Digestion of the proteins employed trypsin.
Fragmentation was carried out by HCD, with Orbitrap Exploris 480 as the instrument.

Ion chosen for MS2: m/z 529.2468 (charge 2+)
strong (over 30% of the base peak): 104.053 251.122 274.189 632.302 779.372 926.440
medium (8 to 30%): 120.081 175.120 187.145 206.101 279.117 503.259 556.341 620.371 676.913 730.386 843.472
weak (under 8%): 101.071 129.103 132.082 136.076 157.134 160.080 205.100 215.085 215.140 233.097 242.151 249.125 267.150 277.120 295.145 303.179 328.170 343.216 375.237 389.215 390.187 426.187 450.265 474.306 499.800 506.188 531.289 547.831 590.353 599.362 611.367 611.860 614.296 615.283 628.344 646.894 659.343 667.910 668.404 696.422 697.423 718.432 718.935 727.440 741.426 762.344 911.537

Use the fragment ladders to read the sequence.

The 2+ precursor ion, m/z 529.2468, has neutral mass 1056.479 Da.

Here is the y series, read from the C-terminus and starting from water plus a proton (19.018):
y1 175.120: +156.102 = R
y2 274.189: +99.069 = V
y3 389.215: +115.026 = D
y4 503.259: +114.044 = N
y5 632.302: +129.043 = E
y6 779.372: +147.070 = F
y7 926.440: +147.068 = F
Step from the last y ion to MH+: 131.05 = M

b series, reading in from the N-terminus, initial value a proton (1.007):
b2 279.117: +278.110 = a gap consistent with D + Y, or F + M
b3 426.187: +147.070 = F

Peptide match MFFENDVR; calc. mass 1056.470 Da.

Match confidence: 0.99
Peaks accounted for: {"104.053": "immonium M", "120.081": "immonium F", "175.120": "y1", "249.125": "FE-CO internal", "251.122": "a2", "267.150": "FF-CO internal", "274.189": "y2", "277.120": "FE internal", "279.117": "b2", "295.145": "FF internal", "389.215": "y3", "390.187": "y6^2", "426.187": "b3", "503.259": "y4", "506.188": "FEND internal", "614.296": "y5-H2O", "632.302": "y5", "762.344": "y6-NH3", "779.372": "y6", "926.440": "y7"}
Likely also present: TILAQLDGAR (2+, m/z 529.31): b2 215.140, y3 303.179, y5 531.289, y7 730.386, y8 843.472